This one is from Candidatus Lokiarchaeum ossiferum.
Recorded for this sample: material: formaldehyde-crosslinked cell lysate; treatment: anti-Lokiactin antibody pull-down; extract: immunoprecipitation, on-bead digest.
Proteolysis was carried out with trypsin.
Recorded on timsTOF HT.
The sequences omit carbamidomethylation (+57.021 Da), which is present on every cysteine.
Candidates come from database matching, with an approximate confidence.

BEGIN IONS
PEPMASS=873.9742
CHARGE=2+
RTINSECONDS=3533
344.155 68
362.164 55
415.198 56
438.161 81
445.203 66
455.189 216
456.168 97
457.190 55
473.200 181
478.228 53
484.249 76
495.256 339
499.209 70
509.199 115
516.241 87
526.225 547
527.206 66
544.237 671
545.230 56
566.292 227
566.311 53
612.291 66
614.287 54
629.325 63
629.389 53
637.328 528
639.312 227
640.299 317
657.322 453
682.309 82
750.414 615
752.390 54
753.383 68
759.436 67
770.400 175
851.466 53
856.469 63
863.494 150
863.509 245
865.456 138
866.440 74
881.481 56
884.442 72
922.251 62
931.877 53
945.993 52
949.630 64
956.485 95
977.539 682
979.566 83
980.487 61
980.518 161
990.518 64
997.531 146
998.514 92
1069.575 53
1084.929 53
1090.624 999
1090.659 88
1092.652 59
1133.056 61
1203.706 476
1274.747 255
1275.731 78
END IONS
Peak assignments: 1090.624 -> y10; 977.539 -> y9; 544.237 -> b5; 750.414 -> y7; 526.225 -> b5-H2O; 637.328 -> y6; 1203.706 -> y11; 657.322 -> b6; 495.256 -> y4; 640.299 -> b6-NH3; 1274.747 -> y12; 566.292 -> y5; 639.312 -> b6-H2O; 455.189 -> b4-H2O; 473.200 -> b4; 770.400 -> b7; 863.494 -> y8; 997.531 -> b9; 865.456 -> precursor-NH3++; 456.168 -> b4-NH3; 516.241 -> a5; 866.440 -> b8-H2O; 884.442 -> b8; 753.383 -> b7-NH3; 344.155 -> internal TNQ; 445.203 -> a4; 527.206 -> b5-NH3; 629.325 -> a6; 752.390 -> b7-H2O; 478.228 -> y4-NH3
Match: ETNQAILNIIAASNFK (prob. 0.99)
Modifications: none
Intensity explained: 76%
Backbone bonds with an ion: 9 of 15
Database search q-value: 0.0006
Source protein: LL-diaminopimelate aminotransferase (NEF87_000606, A0ABY6HLD2)
Residues: 90-105
Order taken from the database: E1-Q4, S13-K16